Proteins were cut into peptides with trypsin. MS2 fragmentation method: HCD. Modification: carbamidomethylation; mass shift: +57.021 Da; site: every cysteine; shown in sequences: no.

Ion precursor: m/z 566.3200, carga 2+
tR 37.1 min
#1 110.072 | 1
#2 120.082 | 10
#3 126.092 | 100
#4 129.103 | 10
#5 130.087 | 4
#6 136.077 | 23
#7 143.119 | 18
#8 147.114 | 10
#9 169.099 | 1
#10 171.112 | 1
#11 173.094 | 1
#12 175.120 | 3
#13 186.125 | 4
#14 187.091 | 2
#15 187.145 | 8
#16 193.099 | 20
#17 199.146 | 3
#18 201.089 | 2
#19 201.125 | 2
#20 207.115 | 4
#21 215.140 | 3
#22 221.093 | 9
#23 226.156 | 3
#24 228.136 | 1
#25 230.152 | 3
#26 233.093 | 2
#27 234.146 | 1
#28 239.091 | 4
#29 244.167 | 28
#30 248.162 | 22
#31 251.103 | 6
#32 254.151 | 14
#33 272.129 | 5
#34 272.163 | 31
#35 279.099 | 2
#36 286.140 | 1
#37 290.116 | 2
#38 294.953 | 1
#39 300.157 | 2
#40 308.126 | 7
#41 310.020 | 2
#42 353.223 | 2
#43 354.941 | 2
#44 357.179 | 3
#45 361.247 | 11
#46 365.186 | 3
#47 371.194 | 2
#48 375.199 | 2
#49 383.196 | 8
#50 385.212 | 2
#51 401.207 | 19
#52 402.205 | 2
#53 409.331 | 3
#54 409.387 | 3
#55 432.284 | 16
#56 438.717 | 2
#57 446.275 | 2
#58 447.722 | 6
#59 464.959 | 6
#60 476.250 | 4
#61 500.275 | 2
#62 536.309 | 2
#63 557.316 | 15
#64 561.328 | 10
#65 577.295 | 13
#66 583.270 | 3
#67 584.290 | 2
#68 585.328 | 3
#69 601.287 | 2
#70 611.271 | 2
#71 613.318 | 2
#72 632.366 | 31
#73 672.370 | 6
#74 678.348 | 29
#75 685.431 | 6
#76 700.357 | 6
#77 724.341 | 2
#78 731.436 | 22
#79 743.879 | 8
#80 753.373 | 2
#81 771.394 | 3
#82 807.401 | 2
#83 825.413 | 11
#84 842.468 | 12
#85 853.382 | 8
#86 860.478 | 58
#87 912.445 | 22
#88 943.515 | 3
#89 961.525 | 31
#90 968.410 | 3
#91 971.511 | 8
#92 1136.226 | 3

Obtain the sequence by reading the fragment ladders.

Converting the precursor at m/z 566.3200 (2+) to neutral mass gives 1130.625 Da.

Here is the y series, read from the C-terminus and starting from water plus a proton (19.018):
y1 147.114: +128.096 = K
y2 248.162: +101.048 = T
y3 361.247: +113.085 = L/I
y4 432.284: +71.037 = A
y5 561.328: +129.044 = E
y6 632.366: +71.038 = A
y7 731.436: +99.070 = V
y8 860.478: +129.042 = E
y9 961.525: +101.047 = T
Intact peptide (MH+) less the final y ion: 170.11 = possibly A + V, or G + L/I (order not shown)

b ions in order from the N-terminus, measured from a proton (1.007):
b 171.112: +170.105 = possibly A + V, or G + L/I (order not shown)
b 272.163: +101.051 = T
b 401.207: +129.044 = E
b 500.275: +99.068 = V
b 700.357: +200.082 = possibly A + E (order not shown)
b 771.394: +71.037 = A
Difference between MH+ less water and the last b ion: 342.23 = a stretch of undetermined residues

Partial sequence: [170.105]TEVAEALTK. I and L are not distinguished.

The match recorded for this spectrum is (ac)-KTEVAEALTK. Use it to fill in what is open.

(ac)-K weighs 170.106, for the gap of 170.105.
The whole peptide comes to 1130.618 Da, against 1130.625 measured.

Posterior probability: 0.95
Fragment ions:
129.103: y1-H2O
130.087: y1-NH3
143.119: a1
147.114: y1
171.112: b1
173.094: int AE-CO
187.145: int LT-CO
201.089: int AE
215.140: int LT
230.152: y2-H2O
244.167: a2
248.162: y2
254.151: b2-H2O
272.163: b2
300.157: int EVA
361.247: y3
371.194: int VAEA
383.196: b3-H2O
385.212: int AEAL
401.207: b3
432.284: y4
500.275: b4
557.316: parent-H2O++
561.328: y5
632.366: y6
700.357: b6
731.436: y7
771.394: b7
842.468: y8-H2O
860.478: y8
943.515: y9-H2O
961.525: y9